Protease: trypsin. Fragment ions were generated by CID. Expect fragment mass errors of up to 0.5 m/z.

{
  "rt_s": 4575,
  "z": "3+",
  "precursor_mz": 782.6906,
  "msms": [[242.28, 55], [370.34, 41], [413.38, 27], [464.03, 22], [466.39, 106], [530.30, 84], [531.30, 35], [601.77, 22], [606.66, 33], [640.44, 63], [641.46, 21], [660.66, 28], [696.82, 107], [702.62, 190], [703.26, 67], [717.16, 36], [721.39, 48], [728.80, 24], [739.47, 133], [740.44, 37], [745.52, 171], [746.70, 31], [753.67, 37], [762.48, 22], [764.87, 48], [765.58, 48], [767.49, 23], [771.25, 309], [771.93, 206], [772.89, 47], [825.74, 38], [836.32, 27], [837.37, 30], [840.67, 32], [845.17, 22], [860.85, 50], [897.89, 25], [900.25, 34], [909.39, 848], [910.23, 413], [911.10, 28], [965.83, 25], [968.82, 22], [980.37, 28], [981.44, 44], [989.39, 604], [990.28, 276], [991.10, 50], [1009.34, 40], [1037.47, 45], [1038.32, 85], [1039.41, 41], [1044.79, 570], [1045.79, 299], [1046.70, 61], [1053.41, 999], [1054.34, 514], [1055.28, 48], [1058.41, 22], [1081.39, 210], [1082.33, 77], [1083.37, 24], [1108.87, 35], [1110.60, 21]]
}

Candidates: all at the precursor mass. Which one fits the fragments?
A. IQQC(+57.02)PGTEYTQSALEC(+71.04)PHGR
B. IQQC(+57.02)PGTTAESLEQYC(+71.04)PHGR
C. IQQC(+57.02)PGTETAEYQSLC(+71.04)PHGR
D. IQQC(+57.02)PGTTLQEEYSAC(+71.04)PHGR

Choose C, IQQC(+57.02)PGTETAEYQSLC(+71.04)PHGR.

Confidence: 85%
Fragment annotation: b2 242.28, b3 370.34, y4 466.39, b4 530.30, b4 13C 531.30, y5 640.44, y5 13C 641.46, y18^3 702.62, y12^2 717.16, y19-18^3 or y19-17^3 739.47, b7-18 767.49, y7 840.67, y16^2 909.39, y17^2 or b17^2 989.39, y18^2 1053.41